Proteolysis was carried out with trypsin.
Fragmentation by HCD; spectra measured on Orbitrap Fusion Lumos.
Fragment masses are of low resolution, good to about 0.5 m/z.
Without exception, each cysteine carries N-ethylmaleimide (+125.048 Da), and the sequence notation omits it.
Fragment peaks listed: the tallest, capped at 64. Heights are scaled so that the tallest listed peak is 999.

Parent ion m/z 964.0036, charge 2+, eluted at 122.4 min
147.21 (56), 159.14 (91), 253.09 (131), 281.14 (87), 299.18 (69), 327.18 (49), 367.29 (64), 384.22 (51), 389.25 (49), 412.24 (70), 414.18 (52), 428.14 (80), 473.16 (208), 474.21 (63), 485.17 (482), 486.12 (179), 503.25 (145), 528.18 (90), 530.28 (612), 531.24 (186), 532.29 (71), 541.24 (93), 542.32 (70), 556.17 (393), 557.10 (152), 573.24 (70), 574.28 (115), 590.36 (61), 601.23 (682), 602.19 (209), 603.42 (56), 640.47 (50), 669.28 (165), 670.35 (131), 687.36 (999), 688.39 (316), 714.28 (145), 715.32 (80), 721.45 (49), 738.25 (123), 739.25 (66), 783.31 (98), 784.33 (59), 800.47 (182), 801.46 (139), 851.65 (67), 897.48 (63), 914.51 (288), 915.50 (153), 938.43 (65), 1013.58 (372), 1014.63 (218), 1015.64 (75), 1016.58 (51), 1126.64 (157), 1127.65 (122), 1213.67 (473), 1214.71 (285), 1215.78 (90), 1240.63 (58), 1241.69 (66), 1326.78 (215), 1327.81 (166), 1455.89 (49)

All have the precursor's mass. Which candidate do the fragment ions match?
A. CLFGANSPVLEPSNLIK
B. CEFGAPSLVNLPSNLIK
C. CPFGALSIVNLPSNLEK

C, peptide CPFGALSIVNLPSNLEK.

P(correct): 0.99
Peak identities:
147.21 → y1
389.25 → y3
473.16 → b3
474.21 → b3 isotope
503.25 → y4
530.28 → b4
531.24 → b4 isotope
590.36 → y5
601.23 → b5
602.19 → b5 isotope
669.28 → y6-H2O
687.36 → y6
688.39 → y6 isotope
714.28 → b6
715.32 → b6 isotope
783.31 → b7-H2O
800.47 → y7
897.48 → y8-NH3
914.51 → y8
915.50 → y8 isotope
1013.58 → y9
1014.63 → y9 isotope
1126.64 → y10
1213.67 → y11
1214.71 → y11 isotope
1240.63 → b11
1326.78 → y12
1327.81 → y12 isotope